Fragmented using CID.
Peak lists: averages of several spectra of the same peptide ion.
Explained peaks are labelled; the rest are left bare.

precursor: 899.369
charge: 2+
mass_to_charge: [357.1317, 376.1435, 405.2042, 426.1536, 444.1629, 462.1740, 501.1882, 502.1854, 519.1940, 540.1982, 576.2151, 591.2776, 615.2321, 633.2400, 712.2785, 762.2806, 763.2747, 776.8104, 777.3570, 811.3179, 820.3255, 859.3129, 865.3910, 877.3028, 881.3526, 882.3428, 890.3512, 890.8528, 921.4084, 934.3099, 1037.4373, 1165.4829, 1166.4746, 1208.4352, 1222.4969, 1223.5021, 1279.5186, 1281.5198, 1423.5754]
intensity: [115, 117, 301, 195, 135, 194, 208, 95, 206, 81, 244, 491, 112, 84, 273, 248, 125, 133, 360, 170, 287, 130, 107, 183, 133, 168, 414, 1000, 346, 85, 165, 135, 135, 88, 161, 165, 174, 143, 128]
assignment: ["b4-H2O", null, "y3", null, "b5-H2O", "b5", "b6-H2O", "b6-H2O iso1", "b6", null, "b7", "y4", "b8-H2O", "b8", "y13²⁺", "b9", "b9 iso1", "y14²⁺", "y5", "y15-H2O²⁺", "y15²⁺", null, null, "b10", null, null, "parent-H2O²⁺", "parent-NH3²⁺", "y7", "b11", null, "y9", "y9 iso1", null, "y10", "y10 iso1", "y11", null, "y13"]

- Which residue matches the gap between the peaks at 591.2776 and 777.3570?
  A difference of 186.0794 is observed; it matches tryptophan (W), residue mass 186.0793.

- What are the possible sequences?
  GTSESGGGEDGSWWTER
Confidence: almost certain, 99%

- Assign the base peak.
  The peak at m/z 890.8528 is parent-NH3²⁺: the whole peptide after loss of ammonia.

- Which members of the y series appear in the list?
  y3, y4, y5, y7, y9, y10, y11, y13, y14 and y15.

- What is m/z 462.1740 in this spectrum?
  m/z 462.1740, ion b5, the first 5 residues (GTSES), charge 1+.